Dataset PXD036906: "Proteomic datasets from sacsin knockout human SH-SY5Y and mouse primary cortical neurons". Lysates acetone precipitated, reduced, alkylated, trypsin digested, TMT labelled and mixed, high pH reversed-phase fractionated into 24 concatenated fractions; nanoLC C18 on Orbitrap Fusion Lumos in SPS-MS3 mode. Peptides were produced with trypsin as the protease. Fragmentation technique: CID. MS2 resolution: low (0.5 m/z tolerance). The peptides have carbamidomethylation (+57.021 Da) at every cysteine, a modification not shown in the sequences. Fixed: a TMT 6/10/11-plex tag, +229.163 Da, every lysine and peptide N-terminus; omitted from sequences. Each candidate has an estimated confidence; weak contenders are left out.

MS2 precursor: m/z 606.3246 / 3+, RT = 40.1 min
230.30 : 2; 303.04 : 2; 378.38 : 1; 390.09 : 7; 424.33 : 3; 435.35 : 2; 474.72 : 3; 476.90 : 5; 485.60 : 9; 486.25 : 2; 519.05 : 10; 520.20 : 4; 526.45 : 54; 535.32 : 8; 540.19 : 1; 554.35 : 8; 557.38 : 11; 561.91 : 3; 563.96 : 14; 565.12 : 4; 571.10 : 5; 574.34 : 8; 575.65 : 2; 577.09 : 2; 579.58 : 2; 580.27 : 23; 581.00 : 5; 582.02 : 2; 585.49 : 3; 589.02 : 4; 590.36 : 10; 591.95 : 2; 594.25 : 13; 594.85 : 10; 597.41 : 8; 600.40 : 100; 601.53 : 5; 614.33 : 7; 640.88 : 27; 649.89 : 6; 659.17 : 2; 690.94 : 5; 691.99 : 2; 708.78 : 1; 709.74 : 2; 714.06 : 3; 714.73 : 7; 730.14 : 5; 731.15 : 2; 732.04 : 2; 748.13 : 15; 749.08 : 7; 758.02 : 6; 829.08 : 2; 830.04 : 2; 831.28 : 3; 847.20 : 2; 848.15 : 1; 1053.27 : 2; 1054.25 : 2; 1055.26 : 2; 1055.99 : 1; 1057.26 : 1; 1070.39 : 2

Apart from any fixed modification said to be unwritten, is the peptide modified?
Nope.

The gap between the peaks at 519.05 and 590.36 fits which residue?
A residue mass of 71.04, that of alanine (A), matches the observed gap of 71.31.

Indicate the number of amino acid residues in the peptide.
Residues: 16.

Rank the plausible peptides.
ASSPSPLTVGTAESQR [99%]

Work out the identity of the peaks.
  390.09 y(3)
  519.05 y(4)
  590.36 y(5)
  748.13 y(7)
  424.33 y(8) 2+
  474.72 y(9) 2+
  580.27 y(11) 2+
  485.60 b(8) 2+
  535.32 b(9) 2+
  563.96 b(10) 2+
  649.89 b(12) 2+
  730.14 y(7)-H2O
  526.45 b(9)-H2O 2+
  640.88 b(12)-H2O 2+
  600.40 p-H2O 3+
  520.20 y(4) M+1
  749.08 y(7) M+1

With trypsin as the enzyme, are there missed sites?
There are none.

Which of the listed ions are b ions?
b8, b9, b10 and b12.

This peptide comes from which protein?
mRNA-decapping enzyme 1A (Dcp1a, Q91YD3), residues 541 to 556.

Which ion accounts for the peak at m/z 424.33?
The peak at m/z 424.33 belongs to y(8) 2+, i.e. the last 8 residues (VGTAESQR), charge 2+.